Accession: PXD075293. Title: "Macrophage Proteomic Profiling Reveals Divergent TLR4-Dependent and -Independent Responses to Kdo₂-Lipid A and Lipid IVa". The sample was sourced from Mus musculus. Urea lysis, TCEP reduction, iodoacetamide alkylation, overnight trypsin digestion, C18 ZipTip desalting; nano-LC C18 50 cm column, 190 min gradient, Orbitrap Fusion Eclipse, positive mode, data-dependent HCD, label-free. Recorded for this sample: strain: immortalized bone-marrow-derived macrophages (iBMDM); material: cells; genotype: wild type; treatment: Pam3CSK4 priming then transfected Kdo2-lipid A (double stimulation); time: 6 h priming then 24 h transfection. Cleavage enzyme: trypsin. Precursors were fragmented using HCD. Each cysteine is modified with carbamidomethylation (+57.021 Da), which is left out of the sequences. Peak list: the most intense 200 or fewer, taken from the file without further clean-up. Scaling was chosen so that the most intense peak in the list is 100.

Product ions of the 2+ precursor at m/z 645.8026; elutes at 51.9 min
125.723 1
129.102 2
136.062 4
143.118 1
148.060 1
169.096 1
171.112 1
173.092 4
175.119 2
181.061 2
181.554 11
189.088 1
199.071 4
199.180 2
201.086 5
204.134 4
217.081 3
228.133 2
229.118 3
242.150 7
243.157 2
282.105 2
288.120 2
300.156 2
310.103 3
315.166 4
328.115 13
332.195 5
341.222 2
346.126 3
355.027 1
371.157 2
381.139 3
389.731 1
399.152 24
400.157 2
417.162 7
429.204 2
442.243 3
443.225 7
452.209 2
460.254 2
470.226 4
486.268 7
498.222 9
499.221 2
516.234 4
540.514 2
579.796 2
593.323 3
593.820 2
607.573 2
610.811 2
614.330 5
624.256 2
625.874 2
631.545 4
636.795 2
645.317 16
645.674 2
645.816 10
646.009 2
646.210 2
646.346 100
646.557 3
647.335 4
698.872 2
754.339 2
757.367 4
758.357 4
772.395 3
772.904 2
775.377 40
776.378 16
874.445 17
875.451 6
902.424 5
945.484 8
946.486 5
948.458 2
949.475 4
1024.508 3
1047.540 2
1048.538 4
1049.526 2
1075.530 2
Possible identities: unidentified